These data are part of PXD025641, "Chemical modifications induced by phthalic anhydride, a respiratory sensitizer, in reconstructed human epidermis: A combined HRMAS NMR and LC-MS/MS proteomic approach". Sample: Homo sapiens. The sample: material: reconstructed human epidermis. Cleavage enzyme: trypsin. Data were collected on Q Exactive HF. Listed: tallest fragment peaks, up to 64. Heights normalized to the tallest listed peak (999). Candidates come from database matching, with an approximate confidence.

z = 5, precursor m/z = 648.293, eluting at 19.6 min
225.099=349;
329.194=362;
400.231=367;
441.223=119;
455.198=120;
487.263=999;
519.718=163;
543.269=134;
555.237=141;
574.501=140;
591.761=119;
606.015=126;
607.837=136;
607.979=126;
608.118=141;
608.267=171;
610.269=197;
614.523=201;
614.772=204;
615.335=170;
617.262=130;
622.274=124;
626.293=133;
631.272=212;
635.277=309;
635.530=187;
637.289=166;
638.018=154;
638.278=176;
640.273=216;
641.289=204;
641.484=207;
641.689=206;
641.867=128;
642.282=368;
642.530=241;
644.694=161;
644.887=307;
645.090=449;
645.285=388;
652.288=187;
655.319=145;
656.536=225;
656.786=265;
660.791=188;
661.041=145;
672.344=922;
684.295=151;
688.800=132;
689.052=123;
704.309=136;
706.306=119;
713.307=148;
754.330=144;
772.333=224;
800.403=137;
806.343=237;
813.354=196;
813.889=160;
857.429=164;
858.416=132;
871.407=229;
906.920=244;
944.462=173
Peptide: HSWSHHHEASTQADSSRHSQSGQGQSAGPR, 0.99
PTMs: none
Monoisotopic mass: 3236.4229 Da
Matched intensity: 51%
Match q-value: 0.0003
Taxon: Homo sapiens
Order taken from the database: H1-S2, W3-H6, S10-Q12, S15-Q20, G24-Q25, G28-R30
What each peak is: b2 at 225.099, y3 at 329.194, y4 at 400.231, b7++ at 455.198, y5 at 487.263, b8++ at 519.718, b9++ at 555.237, b5-H2O at 617.262, b11-H2O++ at 640.273, p-H2O^5 at 644.694, p-NH3^5 at 644.887, p-NH3^5 iso1 at 645.090, p-NH3^5 iso2 at 645.285, y7-NH3 at 655.319, y7 at 672.344, b12++ at 713.307, b6 at 772.333, y8 at 800.403, b14++ at 806.343, b22+++ at 813.354, y16++ at 813.889, y9 at 857.429, y17++ at 871.407, y18++ at 906.920, y10 at 944.462